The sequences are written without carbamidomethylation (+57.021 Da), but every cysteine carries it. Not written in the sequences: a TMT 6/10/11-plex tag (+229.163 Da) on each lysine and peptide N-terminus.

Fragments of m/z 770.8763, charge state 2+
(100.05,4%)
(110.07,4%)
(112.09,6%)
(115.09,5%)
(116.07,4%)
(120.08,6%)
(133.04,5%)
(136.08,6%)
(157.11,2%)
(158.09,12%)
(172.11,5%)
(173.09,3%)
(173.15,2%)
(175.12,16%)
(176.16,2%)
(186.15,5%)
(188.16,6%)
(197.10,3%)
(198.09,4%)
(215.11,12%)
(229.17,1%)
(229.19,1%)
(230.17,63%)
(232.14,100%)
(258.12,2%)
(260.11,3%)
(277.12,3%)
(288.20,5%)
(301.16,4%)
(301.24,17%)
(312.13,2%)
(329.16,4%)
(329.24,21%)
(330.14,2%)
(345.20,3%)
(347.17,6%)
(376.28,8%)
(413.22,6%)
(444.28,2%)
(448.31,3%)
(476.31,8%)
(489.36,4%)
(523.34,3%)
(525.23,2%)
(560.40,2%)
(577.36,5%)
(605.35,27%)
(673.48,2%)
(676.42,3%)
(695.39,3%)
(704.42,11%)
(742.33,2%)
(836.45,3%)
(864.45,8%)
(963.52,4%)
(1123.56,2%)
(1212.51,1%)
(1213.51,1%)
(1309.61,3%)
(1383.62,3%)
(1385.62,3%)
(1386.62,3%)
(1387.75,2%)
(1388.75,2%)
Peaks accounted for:
| m/z | ion |
|---|---|
| 175.12 | y1 |
| 232.14 | y2 |
| 347.17 | y3 |
| 1212.51 | y10 |
| 329.24 | b1 |
| 476.31 | b2 |
| 605.35 | b3 |
| 704.42 | b4 |
| 864.45 | b5 |
| 963.52 | b6 |
| 1309.61 | b9 |
| 157.11 | y1-H2O |
| 158.09 | y1-NH3 |
| 215.11 | y2-NH3 |
| 329.16 | y3-H2O |
| 330.14 | y3-NH3 |
| 301.24 | a1 |
| 448.31 | a2 |
| 577.36 | a3 |
| 676.42 | a4 |
| 836.45 | a5 |
| 260.11 | internal VC |
| 277.12 | internal FE |
| 112.09 | Imm-R-NH3 |
| 120.08 | Imm-F |
| 133.04 | Imm-C(cam) |
| 230.17 | tag ion |
| 1213.51 | y10 isotope |
Interpretation: VFEVCVCAN[Deamidated]GR
Reliability: 99%
Modified residues: deamidation on N9
Formula: C62[13C]4H106N17[15N]O20S2
Calculated mass: 1539.7377 Da
Precursor mass error: +0.2 ppm
Bond coverage: 9 of 10
Organism: Mus musculus
Residues the ladder does not order: C7-A8

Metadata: Species of origin: Mus musculus. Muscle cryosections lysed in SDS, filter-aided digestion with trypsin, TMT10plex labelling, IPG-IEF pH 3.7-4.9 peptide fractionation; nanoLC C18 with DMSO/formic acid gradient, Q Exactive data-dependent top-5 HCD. Sample details: strain: C57BL/6 background; material: tibialis anterior muscle; health: mixed: healthy and Duchenne muscular dystrophy models; time: 80 weeks of age; multiplexed genotypes: wild type, mdx, mdx52 (3 mice each); fraction: IEF fraction 22. Cleavage enzyme: trypsin. Spectra from Q Exactive, fragmentation method HCD.